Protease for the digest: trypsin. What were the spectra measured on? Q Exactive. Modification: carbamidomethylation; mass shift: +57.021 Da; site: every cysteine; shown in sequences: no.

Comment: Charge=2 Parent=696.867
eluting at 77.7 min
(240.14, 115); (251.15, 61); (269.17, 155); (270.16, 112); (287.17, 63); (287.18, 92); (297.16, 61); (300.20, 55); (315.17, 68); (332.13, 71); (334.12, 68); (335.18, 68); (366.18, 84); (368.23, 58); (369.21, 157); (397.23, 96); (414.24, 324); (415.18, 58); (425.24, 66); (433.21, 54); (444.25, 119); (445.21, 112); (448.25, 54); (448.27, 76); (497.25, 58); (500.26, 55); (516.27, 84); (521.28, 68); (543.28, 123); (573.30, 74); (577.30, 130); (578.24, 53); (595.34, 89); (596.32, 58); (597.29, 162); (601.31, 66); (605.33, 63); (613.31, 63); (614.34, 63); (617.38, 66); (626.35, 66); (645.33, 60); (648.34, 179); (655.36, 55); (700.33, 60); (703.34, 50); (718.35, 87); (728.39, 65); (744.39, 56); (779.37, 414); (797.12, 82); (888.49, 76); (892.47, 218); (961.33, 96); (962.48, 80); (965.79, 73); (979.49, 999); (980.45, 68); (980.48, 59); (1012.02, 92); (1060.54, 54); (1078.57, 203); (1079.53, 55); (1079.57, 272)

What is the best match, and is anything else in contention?
GGSIVSLMAELMGK (0.99)

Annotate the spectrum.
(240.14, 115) ?; (251.15, 61) ?; (269.17, 155) ?; (270.16, 112) ?; (287.17, 63) ?; (287.18, 92) ?; (297.16, 61) b(4)-H2O; (300.20, 55) ?; (315.17, 68) ?; (332.13, 71) internal MAE; (334.12, 68) ?; (335.18, 68) y(3); (366.18, 84) ?; (368.23, 58) ?; (369.21, 157) ?; (397.23, 96) ?; (414.24, 324) b(5); (415.18, 58) ?; (425.24, 66) ?; (433.21, 54) ?; (444.25, 119) ?; (445.21, 112) ?; (448.25, 54) y(4); (448.27, 76) ?; (497.25, 58) ?; (500.26, 55) ?; (516.27, 84) ?; (521.28, 68) ?; (543.28, 123) ?; (573.30, 74) ?; (577.30, 130) y(5); (578.24, 53) ?; (595.34, 89) ?; (596.32, 58) y(11)^2; (597.29, 162) ?; (601.31, 66) ?; (605.33, 63) ?; (613.31, 63) ?; (614.34, 63) b(7); (617.38, 66) ?; (626.35, 66) ?; (645.33, 60) ?; (648.34, 179) y(6); (655.36, 55) ?; (700.33, 60) ?; (703.34, 50) ?; (718.35, 87) ?; (728.39, 65) ?; (744.39, 56) ?; (779.37, 414) y(7); (797.12, 82) ?; (888.49, 76) ?; (892.47, 218) y(8); (961.33, 96) ?; (962.48, 80) y(9)-NH3; (965.79, 73) ?; (979.49, 999) y(9); (980.45, 68) ?; (980.48, 59) ?; (1012.02, 92) ?; (1060.54, 54) y(10)-H2O; (1078.57, 203) y(10); (1079.53, 55) ?; (1079.57, 272) y(10) iso1

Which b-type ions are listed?
b5 and b7.

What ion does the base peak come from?
The ion y(9) accounts for m/z 979.49: the last 9 residues (SLMAELMGK), charge 1+.

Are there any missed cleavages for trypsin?
No site was missed.

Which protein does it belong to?
Pyruvate dehydrogenase E1 component subunit alpha (CHLRE_07g337650v5, A0A2K3DKC3), residues 128 to 141.